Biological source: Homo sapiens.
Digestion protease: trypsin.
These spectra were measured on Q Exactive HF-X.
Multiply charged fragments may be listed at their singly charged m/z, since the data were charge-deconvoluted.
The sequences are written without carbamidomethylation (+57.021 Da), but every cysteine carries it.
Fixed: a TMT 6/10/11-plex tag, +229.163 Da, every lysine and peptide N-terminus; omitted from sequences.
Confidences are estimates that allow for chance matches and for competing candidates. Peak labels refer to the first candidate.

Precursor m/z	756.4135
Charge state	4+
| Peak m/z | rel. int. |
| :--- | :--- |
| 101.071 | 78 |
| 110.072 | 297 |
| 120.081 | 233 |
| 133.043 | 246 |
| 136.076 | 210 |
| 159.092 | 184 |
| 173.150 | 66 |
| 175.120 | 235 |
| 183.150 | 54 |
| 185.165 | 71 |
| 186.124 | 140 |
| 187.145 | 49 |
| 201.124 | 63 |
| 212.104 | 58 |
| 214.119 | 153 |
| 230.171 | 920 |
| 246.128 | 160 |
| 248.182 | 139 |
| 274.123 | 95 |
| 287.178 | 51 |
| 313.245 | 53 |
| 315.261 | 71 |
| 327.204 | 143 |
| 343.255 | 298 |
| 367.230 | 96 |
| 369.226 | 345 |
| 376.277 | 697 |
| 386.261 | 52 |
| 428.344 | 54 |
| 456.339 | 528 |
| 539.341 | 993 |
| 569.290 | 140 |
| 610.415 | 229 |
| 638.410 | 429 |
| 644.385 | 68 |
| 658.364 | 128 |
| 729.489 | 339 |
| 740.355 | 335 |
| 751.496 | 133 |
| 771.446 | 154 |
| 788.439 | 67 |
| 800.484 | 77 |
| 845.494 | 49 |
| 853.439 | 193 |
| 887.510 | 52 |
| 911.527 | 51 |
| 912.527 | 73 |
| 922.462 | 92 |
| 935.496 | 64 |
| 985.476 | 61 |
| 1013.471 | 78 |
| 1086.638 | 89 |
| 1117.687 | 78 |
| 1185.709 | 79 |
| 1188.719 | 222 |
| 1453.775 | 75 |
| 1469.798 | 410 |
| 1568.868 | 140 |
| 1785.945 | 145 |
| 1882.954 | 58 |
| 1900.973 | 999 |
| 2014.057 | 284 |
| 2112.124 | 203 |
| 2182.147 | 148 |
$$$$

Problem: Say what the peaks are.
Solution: y1 376.277, y2 539.341, y3 638.410, y4 751.496, y5 911.527, b1 367.230, b3 569.290, b5 740.355, b6 853.439, b7 1013.471, b9 1469.798, b10 1568.868, b15 2112.124, b13-NH3 1882.954, a7 985.476, imm(H) 110.072, imm(C(cam)) 133.043, imm(Y) 136.076, tag ion 230.171

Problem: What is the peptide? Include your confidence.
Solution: HSDGNLCVKVTDDLVCLVYK
Reliability: 99%

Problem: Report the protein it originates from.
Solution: Signal recognition particle 9 kDa protein (SRP9, P49458), residues 33 to 52.